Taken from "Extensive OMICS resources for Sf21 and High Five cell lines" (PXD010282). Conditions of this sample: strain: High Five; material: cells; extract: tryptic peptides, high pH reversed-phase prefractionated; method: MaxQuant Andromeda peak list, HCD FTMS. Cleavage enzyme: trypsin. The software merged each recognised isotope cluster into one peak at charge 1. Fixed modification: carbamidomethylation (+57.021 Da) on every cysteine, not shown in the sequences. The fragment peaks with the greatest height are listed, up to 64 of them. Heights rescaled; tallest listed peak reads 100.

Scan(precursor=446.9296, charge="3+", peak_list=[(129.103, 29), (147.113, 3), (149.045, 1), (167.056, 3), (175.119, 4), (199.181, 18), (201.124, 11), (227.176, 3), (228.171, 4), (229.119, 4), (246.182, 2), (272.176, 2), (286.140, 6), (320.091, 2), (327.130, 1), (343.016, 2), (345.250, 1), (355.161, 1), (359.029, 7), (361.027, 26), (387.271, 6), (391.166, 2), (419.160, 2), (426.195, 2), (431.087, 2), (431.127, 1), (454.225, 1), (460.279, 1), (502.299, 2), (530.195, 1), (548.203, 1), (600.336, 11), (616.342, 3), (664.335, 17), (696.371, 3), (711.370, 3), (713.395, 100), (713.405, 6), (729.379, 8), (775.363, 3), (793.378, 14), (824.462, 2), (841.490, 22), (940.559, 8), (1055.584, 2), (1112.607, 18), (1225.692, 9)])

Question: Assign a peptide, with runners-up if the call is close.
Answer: LLGDVKPNDVLR
How sure: very high

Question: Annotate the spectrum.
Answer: {"175.12": "y1", "387.27": "y3", "502.30": "y4", "616.34": "y5", "713.40": "y6", "841.49": "y7", "940.56": "y8", "1055.58": "y9", "1112.61": "y10", "1225.69": "y11", "227.18": "b2", "696.37": "y6-NH3", "824.46": "y7-NH3", "199.18": "a2", "228.17": "internal VK", "286.14": "internal LGD", "327.13": "internal PND"}